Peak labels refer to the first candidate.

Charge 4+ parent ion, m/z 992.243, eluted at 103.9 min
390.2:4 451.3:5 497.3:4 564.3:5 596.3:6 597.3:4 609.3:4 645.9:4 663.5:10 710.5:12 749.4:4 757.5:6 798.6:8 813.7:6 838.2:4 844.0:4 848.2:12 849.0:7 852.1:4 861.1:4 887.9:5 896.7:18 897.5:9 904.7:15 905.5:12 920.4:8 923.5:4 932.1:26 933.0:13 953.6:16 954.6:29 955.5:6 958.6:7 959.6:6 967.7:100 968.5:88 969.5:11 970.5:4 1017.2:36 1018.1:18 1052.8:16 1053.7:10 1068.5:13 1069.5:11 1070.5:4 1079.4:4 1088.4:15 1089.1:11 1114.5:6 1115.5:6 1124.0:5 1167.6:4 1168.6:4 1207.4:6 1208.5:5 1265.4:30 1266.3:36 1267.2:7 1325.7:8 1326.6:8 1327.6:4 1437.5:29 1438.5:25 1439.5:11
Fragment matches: y3 at 390.2; y11 2+ at 663.5; b14 2+ at 896.7; b6 at 920.4; b15 2+ at 932.1; y16 2+ or b16 2+ at 967.7; y17 2+ or b17 2+ at 1017.2; y18 2+ at 1052.8; y19 2+ at 1088.4; b9 at 1207.4; b9 iso1 at 1208.5; y22 2+ at 1265.4; y11 at 1325.7; y11 iso1 at 1326.6; b11 at 1437.5; b11 iso1 at 1438.5
Candidates, best first:
- (tmtpro)-DEQDGASAETEPWAAAVPPEWVPIIQQDIQSQR (fairly confident, 90%)
Explained intensity: 42% | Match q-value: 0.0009

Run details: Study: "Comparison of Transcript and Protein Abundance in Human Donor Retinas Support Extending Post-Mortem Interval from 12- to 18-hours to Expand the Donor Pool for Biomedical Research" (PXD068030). Source species: Homo sapiens. Recorded for this sample: material: retina (macular punch inferior to fovea); mixed in multiplex: post-mortem interval 12 h and 18 h, 7 donors; fraction: high pH fraction 21% acetonitrile. Protease used: trypsin. These are CID spectra acquired on Orbitrap Eclipse. The fragment scans are low resolution (about ±0.5 m/z).